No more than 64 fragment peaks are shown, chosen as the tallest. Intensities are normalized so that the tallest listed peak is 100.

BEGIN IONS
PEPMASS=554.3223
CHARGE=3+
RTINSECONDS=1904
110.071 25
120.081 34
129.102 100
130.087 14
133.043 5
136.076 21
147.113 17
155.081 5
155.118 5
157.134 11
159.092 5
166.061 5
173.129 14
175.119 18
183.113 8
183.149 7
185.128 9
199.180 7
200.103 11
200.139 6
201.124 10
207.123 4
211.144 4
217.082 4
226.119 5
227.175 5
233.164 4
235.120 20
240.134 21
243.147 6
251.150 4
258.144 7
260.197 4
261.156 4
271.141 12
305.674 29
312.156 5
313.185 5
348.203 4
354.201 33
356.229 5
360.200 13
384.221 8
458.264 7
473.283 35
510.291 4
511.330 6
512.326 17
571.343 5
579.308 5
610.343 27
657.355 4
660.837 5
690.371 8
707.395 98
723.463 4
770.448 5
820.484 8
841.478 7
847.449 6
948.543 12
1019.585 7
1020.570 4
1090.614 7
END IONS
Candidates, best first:
1. LSEKLAAGALPHINAR | near certain
Chemical formula: C73H125N23O21; Mass error: +1.8 ppm; Share of listed intensity explained: 62%
Peak labels: y1 (175.119), y3 (360.200), y4 (473.283), y5 (610.343), y5(2+) (305.674), y6 (707.395), y6(2+) (354.201), y7 (820.484), y9 (948.543), y10 (1019.585), y10(2+) (510.291), y11 (1090.614), b2 (201.124), b4 (458.264), b5 (571.343), b8 (770.448), b9 (841.478), y6-17 (690.371), b2-18 (183.113), b3-18 (312.156), b6-17(2+) (313.185), b7-18(2+) (348.203), a2 (173.129), int. LA-28 (157.134), int. LP-28 (183.149), int. LA (185.128), int. AAG (200.103), int. PH-28 (207.123), int. LP (211.144), int. SE (217.082), int. PH (235.120), int. EK-18 (240.134), int. HI (251.150), int. EK (258.144), int. AAGA (271.141), Imm-H (110.071)

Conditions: Fragmentation = HCD. No biological sample was used; the peptides were synthesised.